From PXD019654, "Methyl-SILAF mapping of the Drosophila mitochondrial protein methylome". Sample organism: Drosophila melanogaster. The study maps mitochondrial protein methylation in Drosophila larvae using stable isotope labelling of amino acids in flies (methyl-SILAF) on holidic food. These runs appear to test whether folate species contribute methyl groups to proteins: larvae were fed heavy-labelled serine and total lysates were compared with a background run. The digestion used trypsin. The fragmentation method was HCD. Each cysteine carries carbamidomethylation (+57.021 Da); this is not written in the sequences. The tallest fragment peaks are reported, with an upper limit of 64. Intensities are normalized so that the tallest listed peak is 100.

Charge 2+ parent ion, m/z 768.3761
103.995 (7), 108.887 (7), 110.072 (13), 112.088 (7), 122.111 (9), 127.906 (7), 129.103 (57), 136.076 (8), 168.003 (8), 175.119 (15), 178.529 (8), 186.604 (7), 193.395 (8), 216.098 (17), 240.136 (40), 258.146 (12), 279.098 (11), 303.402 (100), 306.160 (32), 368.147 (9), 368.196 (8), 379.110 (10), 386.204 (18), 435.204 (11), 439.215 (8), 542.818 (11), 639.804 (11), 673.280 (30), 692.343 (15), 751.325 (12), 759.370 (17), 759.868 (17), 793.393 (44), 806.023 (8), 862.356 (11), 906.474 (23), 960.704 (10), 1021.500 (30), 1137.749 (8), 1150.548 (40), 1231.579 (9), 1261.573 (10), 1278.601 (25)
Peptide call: EKQEDITKEEMR
Chance of being right: 0.99
PTMs: none | Molecular formula: C62H106N18O25S | Error: +5.2 ppm | Bond coverage: 9 of 11 | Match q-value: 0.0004 | Protein: Large ribosomal subunit protein mL45 (mRpL45, Q9VCX3) | Position in protein: 77-88 | Stretches of unproven order: E1-K2, K8-E9
Peak annotations: 793.393 y6, 240.136 b2-H2O, 1150.548 y9, 306.160 y2, 1021.500 y8, 1278.601 y10, 906.474 y7, 386.204 b3, 759.868 parent-NH3(2+), 759.370 parent-H2O(2+), 692.343 y5, 175.119 y1, 258.146 b2, 435.204 y3, 639.804 y10(2+), 1261.573 y10-NH3, 368.196 b3-H2O, 112.088 Imm-R-NH3